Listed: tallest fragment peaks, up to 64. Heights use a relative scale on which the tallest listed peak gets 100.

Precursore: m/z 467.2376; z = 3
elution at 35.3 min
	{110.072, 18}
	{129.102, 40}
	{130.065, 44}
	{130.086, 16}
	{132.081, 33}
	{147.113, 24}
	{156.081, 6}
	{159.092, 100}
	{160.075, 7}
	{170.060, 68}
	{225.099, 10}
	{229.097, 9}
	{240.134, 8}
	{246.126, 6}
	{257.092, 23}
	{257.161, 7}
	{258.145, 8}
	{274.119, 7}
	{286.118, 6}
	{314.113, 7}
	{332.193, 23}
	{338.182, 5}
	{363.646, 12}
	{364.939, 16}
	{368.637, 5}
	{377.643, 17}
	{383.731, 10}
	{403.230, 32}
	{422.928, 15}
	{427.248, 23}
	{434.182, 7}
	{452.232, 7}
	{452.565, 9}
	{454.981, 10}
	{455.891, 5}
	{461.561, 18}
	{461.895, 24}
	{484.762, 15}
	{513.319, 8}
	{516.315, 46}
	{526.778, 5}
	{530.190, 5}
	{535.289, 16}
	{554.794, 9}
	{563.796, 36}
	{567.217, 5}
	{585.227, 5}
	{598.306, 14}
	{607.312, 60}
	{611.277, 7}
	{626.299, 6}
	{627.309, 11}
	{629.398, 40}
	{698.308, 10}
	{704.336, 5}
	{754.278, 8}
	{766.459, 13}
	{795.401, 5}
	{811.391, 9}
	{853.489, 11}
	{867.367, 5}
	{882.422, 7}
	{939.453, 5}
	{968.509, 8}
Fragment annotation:
mz,ion
147.113,y1
332.193,y3
403.230,y4
516.315,y5
629.398,y6
766.459,y7
383.731,y7++
853.489,y8
427.248,y8++
968.509,y9
484.762,y9++
535.289,y10++
563.796,y11++
607.312,y12++
274.119,b2
129.102,y1-H2O
130.086,y1-NH3
257.161,y2-H2O
258.145,y2-NH3
526.778,y10-NH3++
554.794,y11-H2O++
598.306,y12-H2O++
246.126,a2
461.561,precursor-NH3+++
225.099,internal-SH
338.182,internal-SHL
110.072,immonium H
159.092,immonium W
461.895,precursor-NH3+++ 13C
First choice: WSGTDSHLLAGQK [99%]
Molecular formula: C61H94N18O20
Monoisotopic mass: 1398.6892 Da
Precursor error: +1.3 ppm
Explained intensity: 61%
Protein match: Partner and localizer of BRCA2 (PALB2, Q86YC2)
Protein's organism: Homo sapiens
Precursor neutral mass: 1398.691 Da

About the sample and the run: This sample is of Homo sapiens origin. The protease used was trypsin. Fragmentation used: HCD.